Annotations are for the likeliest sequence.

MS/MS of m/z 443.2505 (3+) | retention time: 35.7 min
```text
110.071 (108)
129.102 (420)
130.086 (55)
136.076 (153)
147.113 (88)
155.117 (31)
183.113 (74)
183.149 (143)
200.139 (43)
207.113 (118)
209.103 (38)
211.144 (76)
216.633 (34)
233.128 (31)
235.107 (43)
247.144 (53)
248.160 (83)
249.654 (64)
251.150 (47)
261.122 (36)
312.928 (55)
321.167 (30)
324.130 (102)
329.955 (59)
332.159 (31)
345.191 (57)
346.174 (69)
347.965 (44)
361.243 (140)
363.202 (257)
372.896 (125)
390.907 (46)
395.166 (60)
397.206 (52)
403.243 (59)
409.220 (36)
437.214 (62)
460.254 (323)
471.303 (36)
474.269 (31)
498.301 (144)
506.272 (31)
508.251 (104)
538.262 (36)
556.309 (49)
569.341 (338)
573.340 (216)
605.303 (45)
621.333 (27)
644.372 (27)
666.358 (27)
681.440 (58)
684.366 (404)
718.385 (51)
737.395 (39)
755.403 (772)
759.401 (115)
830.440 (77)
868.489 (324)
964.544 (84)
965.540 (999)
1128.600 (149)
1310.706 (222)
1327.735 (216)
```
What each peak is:
| m/z | ion |
|---|---|
| 147.113 | y(1) +K |
| 248.160 | y(2) +T |
| 361.243 | y(3) +L |
| 498.301 | y(4) +H |
| 249.654 | y(4)++ |
| 569.341 | y(5) +A |
| 684.366 | y(6) +D |
| 755.403 | y(7) +A |
| 868.489 | y(8) +L |
| 965.540 | y(9) +P |
| 1128.600 | y(10) +Y |
| 200.139 | b(2) +KA |
| 363.202 | b(3) +Y |
| 460.254 | b(4) +P |
| 573.340 | b(5) +L |
| 644.372 | b(6) +A |
| 759.401 | b(7) +D |
| 830.440 | b(8) +A |
| 129.102 | y(1)-H2O |
| 130.086 | y(1)-NH3 |
| 666.358 | y(6)-H2O |
| 737.395 | y(7)-H2O |
| 474.269 | y(9)-H2O++ |
| 183.113 | b(2)-NH3 |
| 345.191 | b(3)-H2O |
| 346.174 | b(3)-NH3 |
| 556.309 | b(5)-NH3 |
| 1327.735 | parent |
| 183.149 | PL-CO internal |
| 207.113 | AY-CO internal |
| 209.103 | AH internal |
| 211.144 | PL internal |
| 233.128 | YP-CO internal |
| 235.107 | AY internal |
| 251.150 | HL internal |
| 261.122 | YP internal |
| 324.130 | DAH internal |
| 332.159 | AYP internal |
| 395.166 | ADAH internal |
| 397.206 | PLAD internal |
| 437.214 | DAHL internal |
| 605.303 | PLADAH internal |
| 110.071 | H immonium |
| 136.076 | Y immonium |
Likeliest peptide: KAYPLADAHLTK
Confidence: confident
Monoisotopic mass: 1326.7296 Da; Bond coverage: 10 of 11; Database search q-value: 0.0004; From protein: NHP2-like protein 1 (SNU13, P55769); Measured neutral mass: 1326.730 Da

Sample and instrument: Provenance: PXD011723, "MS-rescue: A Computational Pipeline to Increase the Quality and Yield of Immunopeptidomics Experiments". The sample comes from Homo sapiens. Which protease was used? None; the peptides were measured undigested. MS instrument: Orbitrap Fusion Lumos.